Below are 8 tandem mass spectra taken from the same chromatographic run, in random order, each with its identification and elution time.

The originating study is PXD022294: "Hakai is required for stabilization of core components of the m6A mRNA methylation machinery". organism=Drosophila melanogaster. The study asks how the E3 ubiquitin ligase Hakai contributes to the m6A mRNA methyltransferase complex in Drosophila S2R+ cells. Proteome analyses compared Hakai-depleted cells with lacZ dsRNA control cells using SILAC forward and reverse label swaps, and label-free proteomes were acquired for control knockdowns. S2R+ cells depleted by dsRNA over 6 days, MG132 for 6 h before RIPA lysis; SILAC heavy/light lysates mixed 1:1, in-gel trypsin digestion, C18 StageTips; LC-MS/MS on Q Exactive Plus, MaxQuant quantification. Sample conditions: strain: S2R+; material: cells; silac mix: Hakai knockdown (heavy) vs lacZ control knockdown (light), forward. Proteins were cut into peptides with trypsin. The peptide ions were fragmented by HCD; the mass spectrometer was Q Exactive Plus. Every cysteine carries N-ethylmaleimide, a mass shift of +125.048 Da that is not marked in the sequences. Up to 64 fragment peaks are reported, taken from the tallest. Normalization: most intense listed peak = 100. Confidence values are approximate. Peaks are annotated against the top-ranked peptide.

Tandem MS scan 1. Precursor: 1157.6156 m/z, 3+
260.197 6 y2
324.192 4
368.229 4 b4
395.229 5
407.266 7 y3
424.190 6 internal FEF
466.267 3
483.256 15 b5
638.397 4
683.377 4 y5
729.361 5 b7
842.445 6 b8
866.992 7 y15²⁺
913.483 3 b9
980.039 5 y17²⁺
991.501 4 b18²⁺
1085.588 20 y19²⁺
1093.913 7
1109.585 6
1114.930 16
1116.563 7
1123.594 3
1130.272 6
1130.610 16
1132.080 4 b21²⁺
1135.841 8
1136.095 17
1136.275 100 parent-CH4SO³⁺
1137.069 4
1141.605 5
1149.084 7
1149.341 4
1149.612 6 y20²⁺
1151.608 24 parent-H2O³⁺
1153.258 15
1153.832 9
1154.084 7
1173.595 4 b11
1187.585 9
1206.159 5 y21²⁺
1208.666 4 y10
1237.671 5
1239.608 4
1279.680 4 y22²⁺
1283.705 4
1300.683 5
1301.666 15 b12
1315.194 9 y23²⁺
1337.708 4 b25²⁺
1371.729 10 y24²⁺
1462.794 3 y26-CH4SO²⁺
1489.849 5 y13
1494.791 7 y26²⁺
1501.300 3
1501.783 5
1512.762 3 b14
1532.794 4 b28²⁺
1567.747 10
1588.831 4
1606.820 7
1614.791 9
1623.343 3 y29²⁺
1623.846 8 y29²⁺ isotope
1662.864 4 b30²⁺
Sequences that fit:
1. KPAADM[Oxidation]VIAM[Oxidation]LQPNPESRPAIGQLLNFEFLK - very strong, 99%
Recorded at 150.5 min

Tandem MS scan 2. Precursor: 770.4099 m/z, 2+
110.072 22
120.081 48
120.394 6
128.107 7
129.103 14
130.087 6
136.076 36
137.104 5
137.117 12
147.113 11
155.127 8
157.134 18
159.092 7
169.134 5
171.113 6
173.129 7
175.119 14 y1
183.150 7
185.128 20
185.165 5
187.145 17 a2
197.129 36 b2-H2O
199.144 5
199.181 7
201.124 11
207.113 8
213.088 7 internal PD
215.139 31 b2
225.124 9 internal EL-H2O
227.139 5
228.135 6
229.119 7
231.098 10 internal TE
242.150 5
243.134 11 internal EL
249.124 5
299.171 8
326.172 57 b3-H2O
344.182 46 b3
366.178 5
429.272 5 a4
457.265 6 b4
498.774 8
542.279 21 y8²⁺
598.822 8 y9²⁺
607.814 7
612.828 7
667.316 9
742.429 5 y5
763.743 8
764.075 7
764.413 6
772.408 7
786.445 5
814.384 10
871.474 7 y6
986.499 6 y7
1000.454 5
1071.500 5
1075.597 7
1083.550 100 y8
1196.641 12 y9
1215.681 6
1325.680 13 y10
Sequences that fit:
1. ITELPDELCLLR - very strong, 99%
Recorded at 144.3 min

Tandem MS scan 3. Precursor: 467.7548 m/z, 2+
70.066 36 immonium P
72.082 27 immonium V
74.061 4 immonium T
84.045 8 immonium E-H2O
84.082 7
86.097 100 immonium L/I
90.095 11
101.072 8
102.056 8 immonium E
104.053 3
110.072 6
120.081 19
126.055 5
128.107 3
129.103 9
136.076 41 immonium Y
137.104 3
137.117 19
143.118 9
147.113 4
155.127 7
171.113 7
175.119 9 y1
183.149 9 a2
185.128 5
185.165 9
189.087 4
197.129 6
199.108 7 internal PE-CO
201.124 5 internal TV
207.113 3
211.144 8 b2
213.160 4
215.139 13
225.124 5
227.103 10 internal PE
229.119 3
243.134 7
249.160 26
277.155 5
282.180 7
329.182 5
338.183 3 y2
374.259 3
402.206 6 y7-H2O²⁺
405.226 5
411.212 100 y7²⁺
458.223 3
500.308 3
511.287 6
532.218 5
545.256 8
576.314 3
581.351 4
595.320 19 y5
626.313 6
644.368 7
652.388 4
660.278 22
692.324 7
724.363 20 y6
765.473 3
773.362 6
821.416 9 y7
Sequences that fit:
1. LPEGTVYR - very strong, 99%
Recorded at 41.3 min

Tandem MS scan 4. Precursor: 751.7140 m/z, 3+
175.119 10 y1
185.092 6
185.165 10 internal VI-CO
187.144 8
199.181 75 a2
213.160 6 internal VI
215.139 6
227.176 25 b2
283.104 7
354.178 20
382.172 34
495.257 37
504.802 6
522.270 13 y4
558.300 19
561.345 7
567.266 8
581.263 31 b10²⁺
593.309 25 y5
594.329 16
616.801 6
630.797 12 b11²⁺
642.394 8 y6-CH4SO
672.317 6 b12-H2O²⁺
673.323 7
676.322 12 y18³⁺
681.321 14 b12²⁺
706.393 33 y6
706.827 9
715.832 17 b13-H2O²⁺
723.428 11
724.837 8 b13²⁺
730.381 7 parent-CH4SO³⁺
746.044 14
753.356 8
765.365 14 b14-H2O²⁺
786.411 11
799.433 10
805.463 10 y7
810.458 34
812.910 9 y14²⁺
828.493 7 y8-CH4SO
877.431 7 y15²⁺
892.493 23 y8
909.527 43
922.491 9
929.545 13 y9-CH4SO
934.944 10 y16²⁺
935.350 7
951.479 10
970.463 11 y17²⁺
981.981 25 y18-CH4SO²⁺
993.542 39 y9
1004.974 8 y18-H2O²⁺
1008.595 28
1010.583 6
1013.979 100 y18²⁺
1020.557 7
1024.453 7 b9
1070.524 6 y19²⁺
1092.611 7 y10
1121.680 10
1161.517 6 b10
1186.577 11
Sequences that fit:
1. LISADEHEEHVTSVIASM[Oxidation]LR - very strong, 99%
Recorded at 89.9 min

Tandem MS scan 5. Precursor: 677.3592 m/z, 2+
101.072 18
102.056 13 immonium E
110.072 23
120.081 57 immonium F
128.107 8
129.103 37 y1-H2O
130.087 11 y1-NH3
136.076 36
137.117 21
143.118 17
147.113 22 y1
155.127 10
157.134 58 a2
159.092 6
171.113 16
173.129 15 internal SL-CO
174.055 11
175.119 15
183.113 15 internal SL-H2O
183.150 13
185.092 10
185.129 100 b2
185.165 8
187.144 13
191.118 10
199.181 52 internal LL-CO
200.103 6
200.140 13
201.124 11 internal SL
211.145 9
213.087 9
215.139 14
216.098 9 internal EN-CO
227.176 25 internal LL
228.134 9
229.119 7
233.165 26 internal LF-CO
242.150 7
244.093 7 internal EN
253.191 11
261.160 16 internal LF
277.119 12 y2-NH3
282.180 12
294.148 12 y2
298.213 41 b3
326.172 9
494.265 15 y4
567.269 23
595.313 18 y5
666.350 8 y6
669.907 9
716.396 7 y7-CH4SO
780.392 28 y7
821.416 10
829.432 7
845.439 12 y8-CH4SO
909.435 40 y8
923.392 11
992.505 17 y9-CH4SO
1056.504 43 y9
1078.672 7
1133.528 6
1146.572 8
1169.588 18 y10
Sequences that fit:
1. ALLFENATSLM[Oxidation]K - very strong, 99%
Recorded at 96.5 min

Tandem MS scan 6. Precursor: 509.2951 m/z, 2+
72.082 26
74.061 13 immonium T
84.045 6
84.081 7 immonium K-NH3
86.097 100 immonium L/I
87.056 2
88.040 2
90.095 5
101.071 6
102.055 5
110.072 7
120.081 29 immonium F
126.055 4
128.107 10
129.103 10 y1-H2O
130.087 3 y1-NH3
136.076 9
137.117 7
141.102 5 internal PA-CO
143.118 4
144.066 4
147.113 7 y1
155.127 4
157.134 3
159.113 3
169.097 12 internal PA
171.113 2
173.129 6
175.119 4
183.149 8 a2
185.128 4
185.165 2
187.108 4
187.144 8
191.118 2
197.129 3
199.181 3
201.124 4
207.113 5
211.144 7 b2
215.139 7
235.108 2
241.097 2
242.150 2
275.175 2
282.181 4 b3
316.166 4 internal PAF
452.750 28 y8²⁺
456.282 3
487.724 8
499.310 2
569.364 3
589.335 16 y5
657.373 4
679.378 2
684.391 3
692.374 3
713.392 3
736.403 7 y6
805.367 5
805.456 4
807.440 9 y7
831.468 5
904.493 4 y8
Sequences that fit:
1. LPAFPPTFK - very strong, 99%
Recorded at 101.8 min

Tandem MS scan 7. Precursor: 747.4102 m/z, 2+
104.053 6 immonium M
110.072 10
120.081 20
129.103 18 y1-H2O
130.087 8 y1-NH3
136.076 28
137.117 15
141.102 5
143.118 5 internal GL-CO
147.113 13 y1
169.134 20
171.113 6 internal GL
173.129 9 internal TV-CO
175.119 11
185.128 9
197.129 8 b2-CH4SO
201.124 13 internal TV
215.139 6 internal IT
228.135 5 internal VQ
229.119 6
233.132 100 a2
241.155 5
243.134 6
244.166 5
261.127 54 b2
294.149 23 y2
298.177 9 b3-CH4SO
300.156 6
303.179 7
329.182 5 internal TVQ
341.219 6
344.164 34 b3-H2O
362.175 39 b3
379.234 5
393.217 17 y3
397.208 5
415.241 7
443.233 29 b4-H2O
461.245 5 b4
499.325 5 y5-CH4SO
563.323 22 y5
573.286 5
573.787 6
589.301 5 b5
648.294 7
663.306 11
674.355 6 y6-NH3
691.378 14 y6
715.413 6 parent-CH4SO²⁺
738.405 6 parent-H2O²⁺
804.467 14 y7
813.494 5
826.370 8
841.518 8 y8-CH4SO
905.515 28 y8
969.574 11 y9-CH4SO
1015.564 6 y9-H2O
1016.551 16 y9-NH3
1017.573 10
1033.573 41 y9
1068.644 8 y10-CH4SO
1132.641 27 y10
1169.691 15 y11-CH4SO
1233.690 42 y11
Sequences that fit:
1. M[Oxidation]ITVQTLQGLVM[Oxidation]K - very strong, 99%
Recorded at 113.0 min

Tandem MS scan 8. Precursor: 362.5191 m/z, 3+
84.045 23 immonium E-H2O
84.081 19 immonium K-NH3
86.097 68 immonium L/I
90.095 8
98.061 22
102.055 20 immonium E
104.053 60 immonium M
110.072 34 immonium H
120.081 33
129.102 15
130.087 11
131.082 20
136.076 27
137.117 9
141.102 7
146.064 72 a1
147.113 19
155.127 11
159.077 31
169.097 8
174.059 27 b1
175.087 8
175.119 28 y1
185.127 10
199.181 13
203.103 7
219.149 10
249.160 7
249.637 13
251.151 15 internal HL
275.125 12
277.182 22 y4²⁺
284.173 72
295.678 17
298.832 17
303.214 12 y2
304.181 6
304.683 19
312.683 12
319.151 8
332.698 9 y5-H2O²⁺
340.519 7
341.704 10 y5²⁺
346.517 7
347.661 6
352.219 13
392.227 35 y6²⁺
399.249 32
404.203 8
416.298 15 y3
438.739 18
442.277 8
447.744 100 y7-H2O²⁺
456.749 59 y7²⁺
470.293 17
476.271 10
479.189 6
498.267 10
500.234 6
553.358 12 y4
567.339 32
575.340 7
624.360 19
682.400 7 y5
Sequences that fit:
1. [Acetyl]-METEHLKR - very strong, 99%
Recorded at 28.9 min